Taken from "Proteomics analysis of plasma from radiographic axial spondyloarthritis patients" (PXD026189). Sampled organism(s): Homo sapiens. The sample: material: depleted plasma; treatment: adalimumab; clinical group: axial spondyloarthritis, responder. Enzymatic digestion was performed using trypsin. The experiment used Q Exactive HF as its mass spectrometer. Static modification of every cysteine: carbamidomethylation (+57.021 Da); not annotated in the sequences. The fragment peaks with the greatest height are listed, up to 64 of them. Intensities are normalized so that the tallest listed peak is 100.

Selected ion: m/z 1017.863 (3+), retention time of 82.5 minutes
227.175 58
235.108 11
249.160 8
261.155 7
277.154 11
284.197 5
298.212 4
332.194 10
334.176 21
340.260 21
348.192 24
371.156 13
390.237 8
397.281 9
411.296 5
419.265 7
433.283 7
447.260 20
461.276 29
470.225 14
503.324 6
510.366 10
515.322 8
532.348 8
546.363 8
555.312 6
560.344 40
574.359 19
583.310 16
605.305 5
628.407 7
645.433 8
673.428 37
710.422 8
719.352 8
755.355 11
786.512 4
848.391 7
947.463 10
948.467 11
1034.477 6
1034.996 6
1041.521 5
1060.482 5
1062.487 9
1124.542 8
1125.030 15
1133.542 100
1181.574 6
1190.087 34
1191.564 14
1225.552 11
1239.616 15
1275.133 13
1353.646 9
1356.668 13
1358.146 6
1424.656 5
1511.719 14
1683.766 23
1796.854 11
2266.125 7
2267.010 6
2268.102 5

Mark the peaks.
261.16 [y2]; 332.19 [y3]; 605.31 [y5]; 719.35 [y6]; 848.39 [y7]; 947.46 [y8]; 1062.49 [y9]; 1225.55 [y10]; 1353.65 [y11]; 1511.72 [y13]; 1683.77 [y15]; 1796.85 [y16]; 948.47 [y17++]; 1034.48 [y19++]; 1133.54 [y21++]; 1190.09 [y22++]; 1239.62 [y23++]; 1275.13 [y24++]; 1356.67 [y25++]; 227.18 [b2]; 340.26 [b3]; 503.32 [b4]; 574.36 [b5]; 673.43 [b6]; 786.51 [b7]; 1124.54 [y21-H2O++]; 1125.03 [y21-NH3++]; 1181.57 [y22-NH3++]; 546.36 [a5]; 645.43 [a6]; 235.11 [int. YA]; 249.16 [int. IY-CO]; 277.15 [int. IY]; 284.20 [int. AVL]; 334.18 [int. YAV]; 348.19 [int. IYA]; 371.16 [int. PTGD]; 390.24 [int. LIY]; 447.26 [int. IYAV]; 461.28 [int. LIYA]; 470.23 [int. PTGDV]; 583.31 [int. PTGDVI]

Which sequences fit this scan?
LLIYAVLPTGDVIGDSAKYDVENCLANK
Match confidence: 0.99

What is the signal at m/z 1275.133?
m/z 1275.133: y24++, the last 24 residues (AVLPTGDVIGDSAKYDVENCLANK), charge 2+.

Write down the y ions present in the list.
y2, y3, y5, y6, y7, y8, y9, y10, y11, y13, y15, y16, y17, y19, y21, y22, y23, y24 and y25.

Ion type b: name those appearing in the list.
b2, b3, b4, b5, b6 and b7.

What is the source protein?
Alpha-2-macroglobulin (A2M, P01023), residues 540 to 567.